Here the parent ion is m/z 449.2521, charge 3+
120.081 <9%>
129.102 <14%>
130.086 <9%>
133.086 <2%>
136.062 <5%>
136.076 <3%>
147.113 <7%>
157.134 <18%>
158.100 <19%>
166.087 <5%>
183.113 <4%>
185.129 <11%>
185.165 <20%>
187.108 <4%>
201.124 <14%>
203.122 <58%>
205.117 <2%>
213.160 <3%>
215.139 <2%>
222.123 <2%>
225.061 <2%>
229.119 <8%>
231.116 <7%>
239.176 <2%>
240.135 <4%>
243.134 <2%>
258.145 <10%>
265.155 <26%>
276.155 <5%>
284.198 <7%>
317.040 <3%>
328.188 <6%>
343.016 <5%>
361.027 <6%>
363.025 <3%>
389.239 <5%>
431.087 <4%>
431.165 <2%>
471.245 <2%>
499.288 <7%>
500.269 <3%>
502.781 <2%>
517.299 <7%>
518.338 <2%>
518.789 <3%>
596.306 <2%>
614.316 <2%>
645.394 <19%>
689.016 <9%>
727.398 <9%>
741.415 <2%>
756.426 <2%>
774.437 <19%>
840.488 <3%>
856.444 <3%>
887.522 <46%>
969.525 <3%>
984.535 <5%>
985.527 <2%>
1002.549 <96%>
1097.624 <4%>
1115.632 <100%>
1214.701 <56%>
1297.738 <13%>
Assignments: [(147.113, "y1+"), (276.155, "y2+"), (389.239, "y3+"), (517.299, "y4+"), (645.394, "y5+"), (774.437, "y6+"), (887.522, "y7+"), (1002.549, "y8+"), (1115.632, "y9+"), (1214.701, "y10+"), (231.116, "b2+"), (129.102, "y1-H2O+"), (130.086, "y1-NH3+"), (258.145, "y2-H2O+"), (499.288, "y4-H2O+"), (500.269, "y4-NH3+"), (756.426, "y6-H2O+"), (984.535, "y8-H2O+"), (985.527, "y8-NH3+"), (1097.624, "y9-H2O+"), (203.122, "a2+"), (185.165, "int. VI-CO"), (201.124, "int. ID-CO"), (213.160, "int. VI"), (215.139, "int. LE-CO"), (229.119, "int. ID"), (243.134, "int. LE"), (328.188, "int. VID"), (471.245, "int. IDLE")]
Candidates, best first:
- MVIDLEKQIEK (0.99)
Modifications: none | Molecular formula: C59H104N14O19S | Theoretical neutral mass: 1344.7323 Da | Bonds covered: 10 of 10 | Organism: Homo sapiens | Residues the ladder does not order: none

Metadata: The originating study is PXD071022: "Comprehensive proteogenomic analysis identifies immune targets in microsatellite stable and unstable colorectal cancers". Organism: Homo sapiens. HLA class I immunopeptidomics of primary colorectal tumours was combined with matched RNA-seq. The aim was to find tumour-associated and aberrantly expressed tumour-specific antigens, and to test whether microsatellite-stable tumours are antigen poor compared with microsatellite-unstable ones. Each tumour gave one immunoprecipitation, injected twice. Recorded for this sample: material: primary tumor tissue (colon); clinical group: colorectal adenocarcinoma; extract: HLA class I peptides (W6/32 immunoprecipitation). Undigested sample; no protease applied. Recorded on Orbitrap Ascend.